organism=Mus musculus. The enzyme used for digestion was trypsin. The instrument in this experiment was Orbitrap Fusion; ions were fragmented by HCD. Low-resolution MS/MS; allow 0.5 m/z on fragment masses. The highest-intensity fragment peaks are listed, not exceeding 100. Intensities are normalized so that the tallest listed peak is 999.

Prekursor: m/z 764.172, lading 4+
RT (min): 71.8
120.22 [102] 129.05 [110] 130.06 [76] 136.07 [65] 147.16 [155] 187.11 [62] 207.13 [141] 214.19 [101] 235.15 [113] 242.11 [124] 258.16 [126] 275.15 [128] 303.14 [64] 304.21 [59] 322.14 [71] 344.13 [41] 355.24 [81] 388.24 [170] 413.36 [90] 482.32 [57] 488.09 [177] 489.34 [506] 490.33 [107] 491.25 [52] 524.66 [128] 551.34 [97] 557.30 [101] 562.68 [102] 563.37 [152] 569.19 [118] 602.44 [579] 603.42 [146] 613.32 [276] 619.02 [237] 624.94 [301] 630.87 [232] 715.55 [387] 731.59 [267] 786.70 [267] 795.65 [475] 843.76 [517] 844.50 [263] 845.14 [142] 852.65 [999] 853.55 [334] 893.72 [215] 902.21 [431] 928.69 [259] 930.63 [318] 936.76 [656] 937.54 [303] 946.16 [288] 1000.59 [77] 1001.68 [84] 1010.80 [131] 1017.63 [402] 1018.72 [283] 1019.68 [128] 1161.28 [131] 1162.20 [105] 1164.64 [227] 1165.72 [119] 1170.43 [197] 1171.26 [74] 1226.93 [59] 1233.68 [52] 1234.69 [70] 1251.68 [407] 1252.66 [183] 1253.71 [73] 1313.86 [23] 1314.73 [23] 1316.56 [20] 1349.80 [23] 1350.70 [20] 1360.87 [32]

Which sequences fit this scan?
QLLKEQLQHLETQNVSFSSQILTLQK
Match confidence: 0.98

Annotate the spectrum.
{"852.65": "b14^2+", "936.76": "b16-H2O^2+", "602.44": "y5", "843.76": "y7 or b14-H2O^2+", "489.34": "y4", "795.65": "b13^2+", "902.21": "b15^2+", "1251.68": "y11", "1017.63": "y9", "715.55": "y6", "930.63": "y8", "1018.72": "y9 isotope", "786.70": "b13-H2O^2+", "731.59": "b12^2+", "630.87": "b16^3+", "1164.64": "y10", "1170.43": "b20^2+", "1252.66": "y11 isotope", "388.24": "y3", "147.16": "y1", "603.42": "y5 isotope", "1161.28": "b20-H2O^2+", "275.15": "y2", "258.16": "y2-NH3", "242.11": "b2 or b4^2+", "1165.72": "y10 isotope", "490.33": "y4 isotope", "120.22": "immonium F", "214.19": "a2", "355.24": "b3", "1000.59": "y9-NH3", "1234.69": "y11-NH3", "1226.93": "b21^2+", "1233.68": "y11-H2O", "1360.87": "b11"}

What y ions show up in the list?
y1, y2, y3, y4, y5, y6, y8, y9, y10 and y11.

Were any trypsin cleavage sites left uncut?
The peptide has 1, after K4.